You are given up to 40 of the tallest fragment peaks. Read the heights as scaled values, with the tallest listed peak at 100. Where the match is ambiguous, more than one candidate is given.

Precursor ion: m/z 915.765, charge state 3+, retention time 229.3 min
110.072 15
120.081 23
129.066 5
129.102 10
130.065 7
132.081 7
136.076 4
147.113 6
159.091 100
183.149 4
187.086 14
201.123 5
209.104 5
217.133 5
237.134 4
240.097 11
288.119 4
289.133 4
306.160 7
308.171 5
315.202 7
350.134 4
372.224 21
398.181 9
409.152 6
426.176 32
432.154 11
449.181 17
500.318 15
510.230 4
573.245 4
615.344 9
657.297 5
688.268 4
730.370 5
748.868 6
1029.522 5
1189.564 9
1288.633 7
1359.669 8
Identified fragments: {"147.113": "y1 +K", "315.202": "y3 +PA", "372.224": "y4 +G", "500.318": "y5 +K", "615.344": "y6 +D", "730.370": "y7 +D", "1189.564": "y10 +C(cam)LW", "1288.633": "y11 +V", "1359.669": "y12 +A", "748.868": "y13 2+ +H", "240.097": "b2 +(pyro)-QQ", "426.176": "b3 +W", "573.245": "b4 +F", "688.268": "b5 +D", "129.102": "y1-H2O", "201.123": "y2-NH3", "409.152": "b3-NH3", "398.181": "a3", "209.104": "internal HA", "237.134": "internal VH", "308.171": "internal VHA", "350.134": "internal FSD", "449.181": "internal WFD", "110.072": "immonium H", "120.081": "immonium F", "159.091": "immonium W"}
Assignment: (pyro)-QQWFDLFSDVHAVC(cam)LWDDKGPAK
Estimated probability: 99%
Modified residues: cyclisation to pyroglutamate on the N-terminus and carbamidomethylation on C14
Chemical formula: C127H177N31O36S
Monoisotopic mass: 2744.2693 Da
Share of listed intensity explained: 80%
Bonds covered: 14 of 22
Source protein: Cullin-5 (CUL5, Q93034)
Measured neutral mass: 2744.273 Da
Residues the ladder does not order: Q1-Q2, L6-V10, C14-W16, P21-A22

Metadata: The sample analysed here came from Homo sapiens. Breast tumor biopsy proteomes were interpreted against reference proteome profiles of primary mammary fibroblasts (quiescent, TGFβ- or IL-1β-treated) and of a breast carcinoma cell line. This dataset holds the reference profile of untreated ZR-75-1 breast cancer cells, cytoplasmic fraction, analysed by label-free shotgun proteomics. The sample: strain: ZR-75-1; material: cultured breast cancer cells; health: breast carcinoma cell line; method: label-free LC-MS/MS, Q Exactive. Proteolysis was carried out with trypsin. Fragmentation technique: HCD.